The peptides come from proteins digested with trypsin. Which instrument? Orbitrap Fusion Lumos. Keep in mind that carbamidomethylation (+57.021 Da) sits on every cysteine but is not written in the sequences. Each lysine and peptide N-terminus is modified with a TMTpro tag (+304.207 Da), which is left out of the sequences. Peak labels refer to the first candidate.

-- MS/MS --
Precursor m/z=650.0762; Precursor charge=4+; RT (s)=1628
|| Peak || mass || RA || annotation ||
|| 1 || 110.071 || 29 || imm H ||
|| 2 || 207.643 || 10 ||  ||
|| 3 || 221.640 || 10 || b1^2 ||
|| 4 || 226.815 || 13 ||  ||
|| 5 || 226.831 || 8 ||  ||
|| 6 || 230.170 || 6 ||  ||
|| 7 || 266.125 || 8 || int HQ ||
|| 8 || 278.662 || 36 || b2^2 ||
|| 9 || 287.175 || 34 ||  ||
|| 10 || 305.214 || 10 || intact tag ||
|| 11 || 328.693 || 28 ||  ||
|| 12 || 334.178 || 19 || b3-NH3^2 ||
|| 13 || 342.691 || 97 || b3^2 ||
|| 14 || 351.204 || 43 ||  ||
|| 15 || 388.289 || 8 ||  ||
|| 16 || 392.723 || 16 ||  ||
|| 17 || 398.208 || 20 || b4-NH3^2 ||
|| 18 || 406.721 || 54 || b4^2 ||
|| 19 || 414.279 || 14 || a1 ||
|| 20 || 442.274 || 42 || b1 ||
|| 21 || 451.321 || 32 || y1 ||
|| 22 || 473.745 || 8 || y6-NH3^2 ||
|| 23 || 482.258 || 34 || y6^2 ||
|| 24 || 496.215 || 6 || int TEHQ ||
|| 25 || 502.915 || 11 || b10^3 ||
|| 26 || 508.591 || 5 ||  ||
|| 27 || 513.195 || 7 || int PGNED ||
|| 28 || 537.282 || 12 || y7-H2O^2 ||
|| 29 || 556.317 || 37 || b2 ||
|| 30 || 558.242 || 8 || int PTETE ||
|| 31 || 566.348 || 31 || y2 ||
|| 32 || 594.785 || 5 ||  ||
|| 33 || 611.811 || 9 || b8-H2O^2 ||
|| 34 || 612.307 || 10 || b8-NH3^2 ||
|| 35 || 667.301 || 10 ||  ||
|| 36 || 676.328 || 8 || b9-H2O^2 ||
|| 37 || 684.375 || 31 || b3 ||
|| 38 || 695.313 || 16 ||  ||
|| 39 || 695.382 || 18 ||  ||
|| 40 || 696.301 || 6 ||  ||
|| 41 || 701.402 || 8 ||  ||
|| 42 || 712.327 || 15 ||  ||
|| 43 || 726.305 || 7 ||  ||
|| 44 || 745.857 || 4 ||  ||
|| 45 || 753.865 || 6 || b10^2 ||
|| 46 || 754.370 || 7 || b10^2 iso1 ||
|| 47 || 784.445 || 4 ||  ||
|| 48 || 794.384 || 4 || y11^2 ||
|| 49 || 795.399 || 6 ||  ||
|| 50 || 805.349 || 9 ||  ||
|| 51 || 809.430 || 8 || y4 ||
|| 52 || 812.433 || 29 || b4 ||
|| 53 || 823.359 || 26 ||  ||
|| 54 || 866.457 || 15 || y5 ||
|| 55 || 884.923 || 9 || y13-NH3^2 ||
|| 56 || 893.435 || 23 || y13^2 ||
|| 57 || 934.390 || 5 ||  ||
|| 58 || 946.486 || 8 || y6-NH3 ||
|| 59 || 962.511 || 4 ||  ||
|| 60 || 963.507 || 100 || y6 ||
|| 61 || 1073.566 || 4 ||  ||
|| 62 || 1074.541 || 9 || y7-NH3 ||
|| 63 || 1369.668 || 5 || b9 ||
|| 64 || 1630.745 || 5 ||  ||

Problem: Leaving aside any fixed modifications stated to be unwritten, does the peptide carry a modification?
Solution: No, none.

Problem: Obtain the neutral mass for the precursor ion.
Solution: M = (m/z − 1.00728) × 4 = 2596.276 Da.

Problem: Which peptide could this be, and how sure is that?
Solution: HNQQPTETEHQPGNEDK (prob. 0.99)